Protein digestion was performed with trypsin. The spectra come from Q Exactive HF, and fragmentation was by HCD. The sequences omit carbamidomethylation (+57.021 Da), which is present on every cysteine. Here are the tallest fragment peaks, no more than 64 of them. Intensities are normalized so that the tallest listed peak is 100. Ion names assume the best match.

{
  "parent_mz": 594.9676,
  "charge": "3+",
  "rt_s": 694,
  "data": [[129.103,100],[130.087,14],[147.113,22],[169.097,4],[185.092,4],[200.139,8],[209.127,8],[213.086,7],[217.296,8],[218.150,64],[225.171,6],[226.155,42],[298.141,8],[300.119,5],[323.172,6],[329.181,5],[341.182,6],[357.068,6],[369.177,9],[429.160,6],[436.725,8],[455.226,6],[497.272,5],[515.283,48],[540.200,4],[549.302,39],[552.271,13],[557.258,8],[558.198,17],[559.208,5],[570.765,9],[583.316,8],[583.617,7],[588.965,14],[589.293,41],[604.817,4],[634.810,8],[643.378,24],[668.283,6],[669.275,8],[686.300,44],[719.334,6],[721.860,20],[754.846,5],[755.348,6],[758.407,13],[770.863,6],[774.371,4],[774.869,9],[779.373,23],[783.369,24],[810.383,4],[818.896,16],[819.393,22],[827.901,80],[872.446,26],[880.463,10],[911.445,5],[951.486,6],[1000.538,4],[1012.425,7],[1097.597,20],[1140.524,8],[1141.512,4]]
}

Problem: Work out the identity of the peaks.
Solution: {"y1 +K": 147.113, "y2 +A": 218.150, "y5 +PAE": 515.283, "y6 +K": 643.378, "y7 +D": 758.407, "y8 +N": 872.446, "y8^2+": 436.725, "y9 +K": 1000.538, "y10 +P": 1097.597, "y10^2+": 549.302, "y13^2+ +SEE": 721.860, "y14^2+ +D": 779.373, "y15^2+ +P": 827.901, "y15^3+": 552.271, "b2 +KP": 226.155, "b3 +D": 341.182, "b5 +SE": 557.258, "b6 +E": 686.300, "b8 +PK": 911.445, "b10 +ND": 1140.524, "b10^2+": 570.765, "b11^2+ +K": 634.810, "b14^2+ +PAE": 783.369, "b15^2+ +A": 818.896, "y1-H2O": 129.103, "y1-NH3": 130.087, "y2-H2O": 200.139, "y3-H2O": 329.181, "y5-H2O": 497.272, "y11-H2O^2+": 604.817, "y14-NH3^2+": 770.863, "y15-NH3^2+": 819.393, "b2-NH3": 209.127, "b3-H2O": 323.172, "b6-H2O": 668.283, "b6-NH3": 669.275, "b14-H2O^2+": 774.371, "b14-NH3^2+": 774.869, "b15-NH3^2+": 810.383, "prec-H2O^3+": 588.965, "prec-NH3^3+": 589.293, "internal PA": 169.097, "internal PD-CO": 185.092, "internal PD": 213.086, "internal PAE": 298.141, "internal PDS": 300.119, "internal PAEA": 369.177, "internal PDSE": 429.160, "internal PKND": 455.226, "internal PKNDK": 583.316}

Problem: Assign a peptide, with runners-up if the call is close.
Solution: KPDSEEPKNDKPAEAK
Confidence: near certain